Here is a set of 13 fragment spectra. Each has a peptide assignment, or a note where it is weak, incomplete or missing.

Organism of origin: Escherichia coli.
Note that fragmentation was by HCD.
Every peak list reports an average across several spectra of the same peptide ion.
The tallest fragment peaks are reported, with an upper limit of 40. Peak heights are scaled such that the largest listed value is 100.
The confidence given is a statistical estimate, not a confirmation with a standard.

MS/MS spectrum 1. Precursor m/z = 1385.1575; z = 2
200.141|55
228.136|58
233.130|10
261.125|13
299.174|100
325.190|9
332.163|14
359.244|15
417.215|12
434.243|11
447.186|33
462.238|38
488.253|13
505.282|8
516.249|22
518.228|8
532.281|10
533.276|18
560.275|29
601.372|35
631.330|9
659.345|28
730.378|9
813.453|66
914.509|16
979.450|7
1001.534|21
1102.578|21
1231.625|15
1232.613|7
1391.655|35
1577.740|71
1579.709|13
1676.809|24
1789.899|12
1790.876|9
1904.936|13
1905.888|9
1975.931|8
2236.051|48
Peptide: [+58.0055]-GLAYAPYADLVWC[+57.0215]ETSTPDLELAR, very high
Share of listed intensity explained: 59% | Protein: Isocitrate lyase (aceA, P0A9G6) | Stretches of unproven order: G1-A5, P6-Y7, P18-D19, L20-E21, L22-R24
Matched peaks: PY-CO internal 233.130 | PY internal 261.125 | YAP internal 332.163 | y3+ 359.244 | PYAD internal 447.186 | b5-H2O+ 516.249 | PYADL internal 560.275 | y5+ 601.372 | PYADLV internal 659.345 | y7+ 813.453 | y8+ 914.509 | y9+ 1001.534 | y10+ 1102.578 | y11+ 1231.625 | y11+ isotope 1232.613 | y12+ 1391.655 | y13+ 1577.740 | y14+ 1676.809 | y15+ 1789.899 | y15+ isotope 1790.876 | y16+ 1904.936 | y17+ 1975.931 | y19+ 2236.051

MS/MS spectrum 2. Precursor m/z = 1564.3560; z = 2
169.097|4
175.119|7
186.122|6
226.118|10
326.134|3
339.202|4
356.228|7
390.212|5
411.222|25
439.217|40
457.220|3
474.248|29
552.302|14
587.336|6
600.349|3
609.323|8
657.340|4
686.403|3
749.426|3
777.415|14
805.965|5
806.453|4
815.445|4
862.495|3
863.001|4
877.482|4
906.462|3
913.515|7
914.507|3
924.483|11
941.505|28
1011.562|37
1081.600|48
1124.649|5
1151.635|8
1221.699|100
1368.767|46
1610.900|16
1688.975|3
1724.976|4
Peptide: FIC[+57.0215]IADASKQVDILGKFPLPVEVIPMAR, high
Share of listed intensity explained: 47% | Protein: Ribose-5-phosphate isomerase A (rpiA, P0A7Z0) | Stretches of unproven order: F1-K16, P25-A27
Matched peaks: y1+ 175.119 | GK internal 186.122 | KQV internal 356.228 | y4-NH3+ 457.220 | y4+ 474.248 | y5+ 587.336 | y6+ 686.403 | y7+ 815.445 | y8+ 914.507 | y9+ 1011.562 | y10+ 1124.649 | y11+ 1221.699 | y12+ 1368.767

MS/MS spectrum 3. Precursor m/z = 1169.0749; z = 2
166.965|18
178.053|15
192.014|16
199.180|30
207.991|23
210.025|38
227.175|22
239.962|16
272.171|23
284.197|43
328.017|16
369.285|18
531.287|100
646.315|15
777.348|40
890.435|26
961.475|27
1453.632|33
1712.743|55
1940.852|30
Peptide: IIGIDLGTTNSC[+57.0215]V[+31.9898]AIMDGTTPR, very high
Share of listed intensity explained: 73% | Protein: Chaperone protein DnaK (dnaK, P0A6Y8) | Stretches of unproven order: D5-L6, G7-T9, N10-V13, G18-T20, P21-R22
Matched peaks: a2+ 199.180 | b2+ 227.175 | y2+ 272.171 | b3+ 284.197 | y5+ 531.287 | y6+ 646.315 | y7+ 777.348 | y8+ 890.435 | y9+ 961.475 | y13+ 1453.632 | y16+ 1712.743 | y18+ 1940.852

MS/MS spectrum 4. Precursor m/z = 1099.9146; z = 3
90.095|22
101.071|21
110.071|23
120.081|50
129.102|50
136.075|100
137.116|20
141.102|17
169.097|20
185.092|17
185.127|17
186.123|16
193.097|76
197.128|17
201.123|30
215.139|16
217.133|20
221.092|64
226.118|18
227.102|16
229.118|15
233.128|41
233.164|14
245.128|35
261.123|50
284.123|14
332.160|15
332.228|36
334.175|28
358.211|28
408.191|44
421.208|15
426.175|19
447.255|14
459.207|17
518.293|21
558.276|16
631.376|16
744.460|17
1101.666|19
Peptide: GYLSPYFINK[+58.0055]PETGAVELESPFILLADKK, low
Matched peaks: immonium F 120.081 | y1-H2O+ 129.102 | immonium Y 136.075 | a2+ 193.097 | b2+ 221.092 | SPF internal 332.160 | b3+ 334.175 | PFI internal 358.211 | PYF internal 408.191 | b4+ 421.208 | ELES internal 459.207

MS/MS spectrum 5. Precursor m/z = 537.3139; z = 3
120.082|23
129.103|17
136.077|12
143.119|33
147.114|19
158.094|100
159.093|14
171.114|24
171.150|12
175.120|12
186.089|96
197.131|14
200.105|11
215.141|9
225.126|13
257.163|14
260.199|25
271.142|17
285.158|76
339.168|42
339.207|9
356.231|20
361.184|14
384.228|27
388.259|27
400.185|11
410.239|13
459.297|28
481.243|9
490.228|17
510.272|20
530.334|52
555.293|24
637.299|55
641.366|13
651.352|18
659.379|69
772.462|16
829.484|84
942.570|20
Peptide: [+57.0215]-GAVVGGGLLGLEAAGALK, very high
Share of listed intensity explained: 72% | Protein: Nitrite reductase (NADH) large subunit (nirB, P08201) | Stretches of unproven order: G1-A2, G15-A16
Matched peaks: y1-H2O+ 129.103 | AV-CO internal 143.119 | y1+ 147.114 | a2+ 158.094 | AV internal 171.114 | b2+ 186.089 | AAG internal 200.105 | a3+ 257.163 | y2+ 260.199 | VGGG internal 271.142 | b3+ 285.158 | a4+ 356.231 | b4+ 384.228 | y4+ 388.259 | y5+ 459.297 | y6+ 530.334 | b7+ 555.293 | y7-H2O+ 641.366 | y7+ 659.379 | y8+ 772.462 | y9+ 829.484 | y10+ 942.570

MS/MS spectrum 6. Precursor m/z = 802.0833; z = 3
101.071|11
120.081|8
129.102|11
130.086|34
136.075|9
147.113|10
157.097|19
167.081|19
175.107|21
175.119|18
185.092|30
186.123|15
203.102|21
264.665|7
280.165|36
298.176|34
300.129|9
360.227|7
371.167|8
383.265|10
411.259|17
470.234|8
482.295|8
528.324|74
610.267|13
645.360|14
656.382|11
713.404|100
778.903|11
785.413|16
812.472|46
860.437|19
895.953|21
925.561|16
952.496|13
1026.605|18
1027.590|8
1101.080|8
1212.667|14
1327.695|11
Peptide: TTPSIIAYTQDGETLVGQPAK[+58.0055]R, low
Matched peaks: immonium Q 101.071 | immonium Y 136.075 | a2+ 175.107 | y1+ 175.119 | b2-H2O+ 185.092 | b2+ 203.102 | y9+ 1027.590

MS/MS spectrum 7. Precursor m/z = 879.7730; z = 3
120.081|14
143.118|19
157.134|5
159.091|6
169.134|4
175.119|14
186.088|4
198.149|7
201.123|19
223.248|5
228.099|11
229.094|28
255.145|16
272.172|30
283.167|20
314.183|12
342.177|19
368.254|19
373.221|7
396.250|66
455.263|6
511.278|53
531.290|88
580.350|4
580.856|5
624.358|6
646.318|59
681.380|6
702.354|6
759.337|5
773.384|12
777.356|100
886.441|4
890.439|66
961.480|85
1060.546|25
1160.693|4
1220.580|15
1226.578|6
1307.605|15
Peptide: M[+15.9949]GKIIGIDLGTTNSC[+57.0215]VAIMDGTTPR, high
Share of listed intensity explained: 59% | Protein: Chaperone protein DnaK (dnaK, P0A6Y8) | Stretches of unproven order: M1-N13, G21-T22
Matched peaks: y1+ 175.119 | y2-NH3+ 255.145 | y2+ 272.172 | y3+ 373.221 | y5+ 531.290 | y6+ 646.318 | y7-H2O+ 759.337 | y7+ 777.356 | y8+ 890.439 | y9+ 961.480 | y10+ 1060.546 | y11+ 1220.580 | y12+ 1307.605

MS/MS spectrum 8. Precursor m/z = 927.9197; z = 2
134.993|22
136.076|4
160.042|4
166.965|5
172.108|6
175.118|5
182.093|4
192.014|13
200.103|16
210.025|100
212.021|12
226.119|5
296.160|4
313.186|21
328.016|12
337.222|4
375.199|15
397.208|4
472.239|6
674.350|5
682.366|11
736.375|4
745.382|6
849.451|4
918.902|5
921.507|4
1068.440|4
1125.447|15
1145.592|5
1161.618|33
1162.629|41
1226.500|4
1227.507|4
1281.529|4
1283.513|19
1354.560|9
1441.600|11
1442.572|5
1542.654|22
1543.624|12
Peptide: QAITSAGTGC[+57.0215]M[+31.9898]AALDAER, very high
Share of listed intensity explained: 37% | Protein: Thioredoxin reductase (trxB, P0A9P4) | Stretches of unproven order: Q1-A2, C10-M11, A13-D15, A16-E17
Matched peaks: a2+ 172.108 | y1+ 175.118 | b2-H2O+ 182.093 | b2+ 200.103 | b3-NH3+ 296.160 | b3+ 313.186 | y3+ 375.199 | b4-NH3+ 397.208 | y6+ 674.350 | y7+ 745.382 | prec-H2O++ 918.902 | y9+ 1068.440 | y10+ 1125.447 | y11+ 1226.500 | y11+ isotope 1227.507 | y12+ 1283.513 | y13+ 1354.560 | y14+ 1441.600 | y15+ 1542.654

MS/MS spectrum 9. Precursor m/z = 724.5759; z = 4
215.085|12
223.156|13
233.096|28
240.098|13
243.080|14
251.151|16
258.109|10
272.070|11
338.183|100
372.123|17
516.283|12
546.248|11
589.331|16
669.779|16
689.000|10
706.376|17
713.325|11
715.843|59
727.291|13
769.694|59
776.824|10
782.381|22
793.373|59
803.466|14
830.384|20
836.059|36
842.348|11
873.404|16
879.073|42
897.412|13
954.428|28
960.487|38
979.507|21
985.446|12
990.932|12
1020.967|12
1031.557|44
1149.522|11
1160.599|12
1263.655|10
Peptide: EMEQAGLRPSLMVDC[+57.0215]SHGN[+0.9840]SNKDYR, high
Share of listed intensity explained: 57% | Protein: Phospho-2-dehydro-3-deoxyheptonate aldolase, Tyr-sensitive (aroF, P00888) | Stretches of unproven order: E1-M2, G6-R8, P9-L11, C15-S16, S20-D23, Y24-R25
Matched peaks: a2+ 233.096 | EQ-H2O internal 240.098 | b2-H2O+ 243.080 | EQ internal 258.109 | y2+ 338.183 | b3-H2O+ 372.123 | y9++ 546.248 | y11++ 669.779 | y12++ 727.291 | y20+++ 769.694 | y13++ 776.824 | y6+ 782.381 | y21+++ 793.373 | y22+++ 836.059 | y14++ 842.348 | y23+++ 879.073 | y7+ 897.412 | y8+ 954.428 | y17++ 990.932

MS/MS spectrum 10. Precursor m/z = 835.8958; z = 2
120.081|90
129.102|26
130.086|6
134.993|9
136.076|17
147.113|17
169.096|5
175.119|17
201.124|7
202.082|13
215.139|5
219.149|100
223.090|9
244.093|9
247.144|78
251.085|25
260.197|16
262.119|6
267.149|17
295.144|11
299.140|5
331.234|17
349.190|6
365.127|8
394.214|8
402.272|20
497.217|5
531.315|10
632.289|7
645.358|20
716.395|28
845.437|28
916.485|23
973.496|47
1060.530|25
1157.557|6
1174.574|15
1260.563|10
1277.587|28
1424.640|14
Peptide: VFFCNSGAEANEAALK, very high
Share of listed intensity explained: 86% | Protein: Succinylornithine transaminase (astC, P77581) | Stretches of unproven order: V1-F2, G7-A8
Matched peaks: immonium F 120.081 | y1-H2O+ 129.102 | y1-NH3+ 130.086 | y1+ 147.113 | NS internal 202.082 | a2+ 219.149 | FC-CO internal 223.090 | NE internal 244.093 | b2+ 247.144 | FC internal 251.085 | y2+ 260.197 | FF-CO internal 267.149 | FF internal 295.144 | y3+ 331.234 | FCN internal 365.127 | b3+ 394.214 | y4+ 402.272 | b4+ 497.217 | y5+ 531.315 | y6+ 645.358 | y7+ 716.395 | y8+ 845.437 | y10+ 973.496 | y11+ 1060.530 | y12+ 1174.574 | y13-NH3+ 1260.563 | y13+ 1277.587 | y14+ 1424.640

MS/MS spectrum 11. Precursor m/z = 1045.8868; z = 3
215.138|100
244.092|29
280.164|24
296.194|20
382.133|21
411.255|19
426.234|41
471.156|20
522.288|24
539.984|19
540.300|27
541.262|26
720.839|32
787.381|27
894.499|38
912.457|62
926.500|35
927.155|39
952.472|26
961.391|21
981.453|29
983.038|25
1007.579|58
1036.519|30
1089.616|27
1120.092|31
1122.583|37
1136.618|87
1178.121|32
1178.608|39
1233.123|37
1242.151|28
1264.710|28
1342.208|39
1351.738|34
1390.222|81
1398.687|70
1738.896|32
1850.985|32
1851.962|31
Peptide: LELPSLQDFGALLEEQ[+0.9840]SKEISTTIAFVR, moderate / LELPSLQ[+0.9840]DFGALLEEQSKEISTTIAFVR, very low
Same sequence; the site is what is uncertain.
Protein: Pyruvate dehydrogenase E1 component (aceE, P0AFG8)
Matched peaks for the first candidate: a2+ 215.138 | QD internal 244.092 | LPSL internal 411.255 | PSLQ internal 426.234 | b5-H2O+ 522.288 | b5+ 540.300 | PSLQD internal 541.262 | y8+ 894.499 | y16++ 926.500 | y17++ 983.038 | y9+ 1007.579 | y10+ 1136.618 | y21++ 1178.121 | y21++ isotope 1178.608 | y22-H2O++ 1233.123 | y22++ 1242.151 | y11+ 1264.710 | y24++ 1342.208 | y12+ 1351.738 | y15+ 1738.896 | y16+ 1851.962

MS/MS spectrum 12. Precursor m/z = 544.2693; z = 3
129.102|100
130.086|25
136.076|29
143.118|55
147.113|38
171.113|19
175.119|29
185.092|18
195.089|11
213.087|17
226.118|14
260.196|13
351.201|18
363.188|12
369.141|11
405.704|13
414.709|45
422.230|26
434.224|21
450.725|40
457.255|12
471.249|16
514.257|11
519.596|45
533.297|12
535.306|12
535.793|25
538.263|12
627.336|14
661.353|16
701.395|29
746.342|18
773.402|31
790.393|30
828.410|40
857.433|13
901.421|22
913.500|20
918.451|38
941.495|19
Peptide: HGGGAF[+15.9949]SGKDPSKVDR, low
Matched peaks: y1+ 175.119 | b2+ 195.089 | y6++ 351.201 | y10-H2O++ 535.793 | prec-H2O+++ 538.263 | y6+ 701.395

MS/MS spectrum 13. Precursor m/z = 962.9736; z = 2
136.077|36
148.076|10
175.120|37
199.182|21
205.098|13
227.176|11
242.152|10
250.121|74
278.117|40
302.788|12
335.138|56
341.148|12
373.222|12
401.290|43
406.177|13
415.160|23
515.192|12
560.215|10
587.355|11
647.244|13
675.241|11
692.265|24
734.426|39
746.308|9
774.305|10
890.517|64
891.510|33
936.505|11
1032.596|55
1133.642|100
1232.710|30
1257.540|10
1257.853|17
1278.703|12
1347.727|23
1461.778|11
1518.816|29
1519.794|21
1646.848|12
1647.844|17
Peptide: [+58.0055]-GYGAGNDVTAAGVFADLLR, very high
Share of listed intensity explained: 60% | Protein: Bifunctional aspartokinase/homoserine dehydrogenase 1 (thrA, P00561) | Stretches of unproven order: G1-Y2, G3-A4, G12-V13, A15-D16
Matched peaks: immonium Y 136.077 | y1+ 175.120 | LL-CO internal 199.182 | LL internal 227.176 | y3+ 401.290 | b6-H2O+ 560.215 | y5+ 587.355 | b7-H2O+ 675.241 | y6+ 734.426 | b8-H2O+ 774.305 | y8+ 890.517 | y8+ isotope 891.510 | y10+ 1032.596 | y11+ 1133.642 | y12+ 1232.710 | y13+ 1347.727 | y14+ 1461.778 | y15+ 1518.816 | y17+ 1646.848 | y17+ isotope 1647.844